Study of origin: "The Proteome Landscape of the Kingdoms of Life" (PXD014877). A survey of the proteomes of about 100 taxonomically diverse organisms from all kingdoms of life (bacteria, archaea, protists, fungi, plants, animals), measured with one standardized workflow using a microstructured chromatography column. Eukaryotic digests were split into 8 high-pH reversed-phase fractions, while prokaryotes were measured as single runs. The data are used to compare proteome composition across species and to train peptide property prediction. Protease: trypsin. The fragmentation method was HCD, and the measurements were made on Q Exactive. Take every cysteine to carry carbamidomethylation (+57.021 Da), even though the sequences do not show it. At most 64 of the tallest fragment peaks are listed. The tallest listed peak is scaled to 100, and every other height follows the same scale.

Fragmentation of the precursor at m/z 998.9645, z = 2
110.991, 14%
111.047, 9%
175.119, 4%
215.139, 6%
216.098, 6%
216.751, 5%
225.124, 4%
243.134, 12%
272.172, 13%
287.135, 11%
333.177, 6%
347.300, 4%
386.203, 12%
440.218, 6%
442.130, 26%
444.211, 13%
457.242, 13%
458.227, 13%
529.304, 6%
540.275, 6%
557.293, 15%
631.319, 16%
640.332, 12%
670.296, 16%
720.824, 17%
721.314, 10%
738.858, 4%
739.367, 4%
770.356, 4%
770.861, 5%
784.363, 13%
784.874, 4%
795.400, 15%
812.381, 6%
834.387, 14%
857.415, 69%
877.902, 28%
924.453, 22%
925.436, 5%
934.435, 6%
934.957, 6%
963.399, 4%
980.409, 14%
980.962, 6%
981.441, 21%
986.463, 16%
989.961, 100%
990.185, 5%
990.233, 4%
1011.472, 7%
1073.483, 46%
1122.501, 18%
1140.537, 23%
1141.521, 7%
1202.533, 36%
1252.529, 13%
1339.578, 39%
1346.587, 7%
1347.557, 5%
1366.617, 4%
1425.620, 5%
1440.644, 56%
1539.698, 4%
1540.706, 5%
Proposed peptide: EISQVTHESEPESGSQPR
Est. probability: 99%
Could also be: none in contention
PTMs: none
Elemental formula: C81H129N25O34
Error: +0.5 ppm
Explained intensity: 72%
Bonds covered: 13 of 17
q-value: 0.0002
Order not fixed by the main ion series: P11-E12, S13-Q16
Peak identities:
y1: 175.119
y2: 272.172
y6: 631.319
y8: 857.415
y9: 986.463
y10: 1073.483
y11: 1202.533
y12: 1339.578
y12^2+: 670.296
y13: 1440.644
y13^2+: 720.824
y14: 1539.698
y14^2+: 770.356
y15^2+: 834.387
y16^2+: 877.902
y17^2+: 934.435
b2: 243.134
b4: 458.227
b5: 557.293
b7: 795.400
b8: 924.453
b9: 1011.472
b10: 1140.537
b12: 1366.617
y17-H2O^2+: 925.436
b2-H2O: 225.124
b4-H2O: 440.218
b5-NH3: 540.275
b6-H2O: 640.332
b10-H2O: 1122.501
a2: 215.139
parent-H2O^2+: 989.961
internal-SQ: 216.098
y14^2+ iso1: 770.861
y14 iso1: 1540.706